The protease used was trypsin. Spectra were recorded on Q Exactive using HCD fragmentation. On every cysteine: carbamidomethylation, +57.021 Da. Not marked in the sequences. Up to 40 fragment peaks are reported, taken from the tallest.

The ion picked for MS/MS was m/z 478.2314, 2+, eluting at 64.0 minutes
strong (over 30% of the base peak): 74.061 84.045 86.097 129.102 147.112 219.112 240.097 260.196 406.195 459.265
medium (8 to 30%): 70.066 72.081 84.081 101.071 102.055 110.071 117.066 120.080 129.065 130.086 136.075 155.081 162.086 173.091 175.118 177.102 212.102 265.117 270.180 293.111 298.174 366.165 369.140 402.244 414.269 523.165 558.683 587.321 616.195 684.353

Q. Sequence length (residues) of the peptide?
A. Residue count: 9.

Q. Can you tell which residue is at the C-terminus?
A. Arginine, written R.

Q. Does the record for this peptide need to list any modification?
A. Yes. Modification list: cyclisation to pyroglutamate on the N-terminus.

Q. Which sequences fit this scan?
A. (pyro)-QQEQGGGIR
Probability correct: 99%

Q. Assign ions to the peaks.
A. 84.045 a1 | 86.097 imm. L/I | 101.071 imm. Q | 102.055 imm. E | 175.118 y1 | 212.102 a2 | 240.097 b2 | 369.140 b3 | 402.244 y4 | 459.265 y5 | 587.321 y6

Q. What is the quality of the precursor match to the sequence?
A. Theoretical m/z 478.2332; mass error -3.8 ppm.